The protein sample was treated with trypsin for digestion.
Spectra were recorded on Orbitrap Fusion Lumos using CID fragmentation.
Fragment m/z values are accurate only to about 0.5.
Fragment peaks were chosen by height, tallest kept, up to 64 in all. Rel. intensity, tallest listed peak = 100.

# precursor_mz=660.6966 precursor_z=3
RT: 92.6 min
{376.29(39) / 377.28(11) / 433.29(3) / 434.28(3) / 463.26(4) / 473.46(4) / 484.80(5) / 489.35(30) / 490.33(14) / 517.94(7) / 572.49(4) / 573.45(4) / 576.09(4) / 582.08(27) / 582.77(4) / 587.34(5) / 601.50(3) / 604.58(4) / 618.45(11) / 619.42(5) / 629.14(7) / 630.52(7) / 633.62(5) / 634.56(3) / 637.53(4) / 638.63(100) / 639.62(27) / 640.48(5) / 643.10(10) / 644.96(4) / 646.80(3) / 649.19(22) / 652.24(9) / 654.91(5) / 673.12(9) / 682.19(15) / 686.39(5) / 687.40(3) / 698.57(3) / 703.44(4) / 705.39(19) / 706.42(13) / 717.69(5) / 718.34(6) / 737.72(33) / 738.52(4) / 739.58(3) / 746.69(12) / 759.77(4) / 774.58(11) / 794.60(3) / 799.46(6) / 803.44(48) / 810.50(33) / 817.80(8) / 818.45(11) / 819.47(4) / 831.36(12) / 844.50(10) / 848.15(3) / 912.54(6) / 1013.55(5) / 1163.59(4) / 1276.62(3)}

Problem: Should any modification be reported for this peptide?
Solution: Yes; a TMT 6/10/11-plex tag on the N-terminus, oxidation on M5 and a TMT 6/10/11-plex tag on K13.

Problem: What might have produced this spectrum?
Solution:
1. (tmt)-AIESM(ox)EQQLSELK(tmt) (99%)

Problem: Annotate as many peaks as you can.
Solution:
- y1, 376.29
- y2, 489.35
- y3, 618.45
- y4, 705.39
- y5, 818.45
- b7^2, 517.94
- b8^2, 582.08
- b9^2, 638.63
- b10^2, 682.19
- b11^2, 746.69
- y12-H2O^2, 831.36
- b10-H2O^2, 673.12
- b11-H2O^2, 737.72
- y1 iso1, 377.28
- y3 iso1, 619.42
- y5 iso1, 819.47

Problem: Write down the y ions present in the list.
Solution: y1, y2, y3, y4 and y5.